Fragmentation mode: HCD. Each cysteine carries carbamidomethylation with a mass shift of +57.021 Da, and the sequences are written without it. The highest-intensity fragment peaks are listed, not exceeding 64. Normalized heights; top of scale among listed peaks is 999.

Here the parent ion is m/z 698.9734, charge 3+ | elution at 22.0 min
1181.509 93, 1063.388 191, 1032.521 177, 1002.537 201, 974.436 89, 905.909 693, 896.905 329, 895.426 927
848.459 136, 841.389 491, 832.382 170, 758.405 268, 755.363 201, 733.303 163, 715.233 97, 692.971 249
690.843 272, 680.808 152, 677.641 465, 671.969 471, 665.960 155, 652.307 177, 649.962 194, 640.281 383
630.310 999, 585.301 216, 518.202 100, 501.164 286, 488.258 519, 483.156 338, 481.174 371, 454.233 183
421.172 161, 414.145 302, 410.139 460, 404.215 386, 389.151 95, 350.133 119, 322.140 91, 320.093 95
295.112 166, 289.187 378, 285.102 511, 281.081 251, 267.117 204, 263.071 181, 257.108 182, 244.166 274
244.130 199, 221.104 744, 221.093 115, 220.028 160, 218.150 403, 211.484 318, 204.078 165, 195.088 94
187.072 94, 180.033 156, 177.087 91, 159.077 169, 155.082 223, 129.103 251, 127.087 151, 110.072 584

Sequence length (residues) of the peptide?
20 amino acid residues.

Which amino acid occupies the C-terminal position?
Threonine, T.

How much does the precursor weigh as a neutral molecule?
By the relation M = (m/z − 1.00728) × 3, M is 2093.898 Da.

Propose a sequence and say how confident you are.
M[Oxidation]HEGDEGPGHHHKPGLGEGT [high]

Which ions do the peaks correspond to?
* 110.072 = imm. H
* 159.077 = y2-H2O
* 177.087 = y2
* 221.104 = b2-CH4SO
* 257.108 = a2
* 285.102 = b2
* 414.145 = b3
* 454.233 = int PGLGE
* 585.301 = y11^2
* 630.310 = y7
* 649.962 = y19^3
* 677.641 = precursor-CH4SO^3
* 690.843 = y14^2
* 692.971 = precursor-H2O^3
* 715.233 = b6
* 733.303 = b13^2
* 755.363 = y15^2
* 758.405 = y8
* 832.382 = y17-H2O^2
* 841.389 = y17^2
* 896.905 = y18-H2O^2
* 905.909 = y18^2
* 974.436 = y19^2
* 1032.521 = y10
* 1063.388 = b10